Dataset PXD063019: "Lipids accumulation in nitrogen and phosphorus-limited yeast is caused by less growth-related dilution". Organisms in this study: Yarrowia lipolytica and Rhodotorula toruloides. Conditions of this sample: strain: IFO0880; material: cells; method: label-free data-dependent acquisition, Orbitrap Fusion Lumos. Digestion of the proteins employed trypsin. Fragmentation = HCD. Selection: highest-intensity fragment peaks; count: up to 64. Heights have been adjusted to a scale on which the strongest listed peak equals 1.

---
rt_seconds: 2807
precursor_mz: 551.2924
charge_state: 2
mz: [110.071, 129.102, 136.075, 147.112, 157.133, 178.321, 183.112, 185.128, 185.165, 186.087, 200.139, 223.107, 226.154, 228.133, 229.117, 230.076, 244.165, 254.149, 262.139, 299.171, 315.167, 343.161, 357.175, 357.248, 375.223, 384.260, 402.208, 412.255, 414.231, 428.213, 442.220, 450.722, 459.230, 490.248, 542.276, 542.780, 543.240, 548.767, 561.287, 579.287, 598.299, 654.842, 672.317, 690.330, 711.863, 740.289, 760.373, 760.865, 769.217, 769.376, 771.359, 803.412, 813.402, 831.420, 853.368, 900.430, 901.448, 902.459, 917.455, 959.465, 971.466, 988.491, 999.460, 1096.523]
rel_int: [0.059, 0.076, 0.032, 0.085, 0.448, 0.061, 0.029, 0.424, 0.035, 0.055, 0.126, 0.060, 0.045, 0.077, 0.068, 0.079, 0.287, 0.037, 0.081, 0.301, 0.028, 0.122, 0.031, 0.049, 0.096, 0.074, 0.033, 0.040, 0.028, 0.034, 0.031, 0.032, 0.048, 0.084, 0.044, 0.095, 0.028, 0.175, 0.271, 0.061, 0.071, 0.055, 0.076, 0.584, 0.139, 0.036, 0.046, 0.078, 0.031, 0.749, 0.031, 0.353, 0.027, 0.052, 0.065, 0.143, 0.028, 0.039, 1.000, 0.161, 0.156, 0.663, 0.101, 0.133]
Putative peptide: IANLEADLDK - firm
Precursor error: -1.0 ppm
Share of listed intensity explained: 64%
Observed mass: 1100.570 Da
Order not shown by the fragments: none
Annotated peaks: 147.112 (y1) | 262.139 (y2) | 375.223 (y3) | 490.248 (y4) | 561.287 (y5) | 690.330 (y6) | 803.412 (y7) | 402.208 (y7++) | 917.455 (y8) | 459.230 (y8++) | 988.491 (y9) | 185.128 (b2) | 299.171 (b3) | 412.255 (b4) | 129.102 (y1-H2O) | 672.317 (y6-H2O) | 900.430 (y8-NH3) | 450.722 (y8-NH3++) | 971.466 (y9-NH3) | 157.133 (a2) | 384.260 (a4) | 542.780 (parent-NH3++) | 186.087 (int(AN)) | 200.139 (int(NL-CO)) | 228.133 (int(NL)) | 229.117 (int(DL)) | 357.175 (int(NLE)) | 428.213 (int(ANLE))